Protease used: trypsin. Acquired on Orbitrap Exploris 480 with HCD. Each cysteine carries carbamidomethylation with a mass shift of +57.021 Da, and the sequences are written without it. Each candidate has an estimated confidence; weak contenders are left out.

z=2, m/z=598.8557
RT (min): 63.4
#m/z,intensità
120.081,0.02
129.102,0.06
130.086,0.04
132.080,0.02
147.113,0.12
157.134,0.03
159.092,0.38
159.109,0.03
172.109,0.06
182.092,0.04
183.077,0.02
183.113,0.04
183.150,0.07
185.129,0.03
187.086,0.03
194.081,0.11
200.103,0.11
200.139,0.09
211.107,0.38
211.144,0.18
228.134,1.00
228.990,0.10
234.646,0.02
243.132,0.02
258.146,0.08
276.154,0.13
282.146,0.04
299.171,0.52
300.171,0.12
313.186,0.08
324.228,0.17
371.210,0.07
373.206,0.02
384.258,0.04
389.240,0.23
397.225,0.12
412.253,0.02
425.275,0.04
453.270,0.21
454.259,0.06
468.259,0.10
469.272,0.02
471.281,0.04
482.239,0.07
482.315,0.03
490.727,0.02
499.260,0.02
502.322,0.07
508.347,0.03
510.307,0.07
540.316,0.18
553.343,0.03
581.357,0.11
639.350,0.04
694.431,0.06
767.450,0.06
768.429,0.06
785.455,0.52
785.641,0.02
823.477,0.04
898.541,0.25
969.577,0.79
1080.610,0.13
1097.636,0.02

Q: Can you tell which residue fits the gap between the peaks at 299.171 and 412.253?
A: Between the peaks lies a gap of 113.082, matching leucine or isoleucine (L/I), for which the residue mass is 113.084.

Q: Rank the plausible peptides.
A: {"VQALWPLLEK": "near certain, 99%"}

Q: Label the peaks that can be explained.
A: 228.134 -> b_2, 969.577 -> y_8, 299.171 -> b_3, 785.455 -> y_6, 159.092 -> W immonium, 211.107 -> b_2-17, 898.541 -> y_7, 389.240 -> y_3, 453.270 -> internal PLLE, 211.144 -> internal PL, 540.316 -> y_9-18^2+, 324.228 -> internal PLL, 276.154 -> y_2, 1080.610 -> y_9-17, 147.113 -> y_1, 300.171 -> internal LW, 397.225 -> internal LWP, 200.103 -> internal QA, 468.259 -> internal ALWP, 200.139 -> a_2, 258.146 -> y_2-18, 313.186 -> internal QAL, 371.210 -> internal ALW, 183.150 -> internal PL-28, 502.322 -> y_4, 510.307 -> internal LWPL, 768.429 -> y_6-17, 172.109 -> internal QA-28, 767.450 -> y_6-18, 129.102 -> y_1-18, 130.086 -> y_1-17, 384.258 -> a_4, 282.146 -> b_3-17, 185.129 -> internal AL, 157.134 -> internal AL-28, 412.253 -> b_4, 1097.636 -> y_9, 243.132 -> internal LE

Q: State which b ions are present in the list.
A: b2, b3 and b4.